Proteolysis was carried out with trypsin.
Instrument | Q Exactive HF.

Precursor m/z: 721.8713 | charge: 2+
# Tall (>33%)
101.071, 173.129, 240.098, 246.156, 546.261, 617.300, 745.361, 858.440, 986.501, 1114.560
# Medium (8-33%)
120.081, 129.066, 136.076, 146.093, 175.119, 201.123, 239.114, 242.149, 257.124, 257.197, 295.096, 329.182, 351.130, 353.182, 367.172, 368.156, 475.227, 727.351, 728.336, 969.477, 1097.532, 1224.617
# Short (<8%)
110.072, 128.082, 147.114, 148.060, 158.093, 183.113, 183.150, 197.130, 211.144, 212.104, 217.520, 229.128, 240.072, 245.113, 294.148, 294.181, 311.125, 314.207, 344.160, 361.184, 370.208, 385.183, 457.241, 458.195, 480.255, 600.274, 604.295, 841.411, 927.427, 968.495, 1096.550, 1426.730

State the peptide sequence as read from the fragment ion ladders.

The precursor appears at m/z 721.8713 with charge 2+; its neutral mass is 1441.728 Da.

y ions: C-terminus first, starting mass water plus a proton (19.018):
y1 175.119: +156.101 = R
y2 246.156: +71.037 = A
y3 361.184: +115.028 = D
y4 475.227: +114.043 = N
y5 546.261: +71.034 = A
y6 617.300: +71.039 = A
y7 745.361: +128.061 = Q
y8 858.440: +113.079 = L/I
y9 986.501: +128.061 = Q
y10 1114.560: +128.059 = Q
Delta (MH+ - last y): 328.18 = a gap of unknown composition

b series read N-terminus first; origin at a proton (1.007):
b2 201.123: +200.116 = possibly L/I + S, or T + V
b3 329.182: +128.059 = Q
b4 457.241: +128.059 = Q

Combined: {200.116}QQQLQAANDAR. These steps give only the mass of each gap. Mass does not tell L from I, so L stands for either.

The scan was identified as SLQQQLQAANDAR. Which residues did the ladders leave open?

- SL: calculated 200.116, observed 200.116
Total: 1441.727 Da calculated, 1441.728 Da from the precursor.

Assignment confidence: 0.99
Peak annotations: 101.071 = imm. Q, 158.093 = y1-NH3, 173.129 = a2, 175.119 = y1, 183.113 = b2-H2O, 201.123 = b2, 229.128 = y2-NH3, 242.149 = internal LQ, 246.156 = y2, 257.124 = internal QQ, 329.182 = b3, 344.160 = y3-NH3, 361.184 = y3, 370.208 = internal LQQ, 385.183 = internal QQQ, 457.241 = b4, 458.195 = y4-NH3, 475.227 = y4, 546.261 = y5, 600.274 = y6-NH3, 617.300 = y6, 727.351 = y7-H2O, 728.336 = y7-NH3, 745.361 = y7, 841.411 = y8-NH3, 858.440 = y8, 968.495 = y9-H2O, 969.477 = y9-NH3, 986.501 = y9, 1096.550 = y10-H2O, 1097.532 = y10-NH3, 1114.560 = y10, 1224.617 = y11-H2O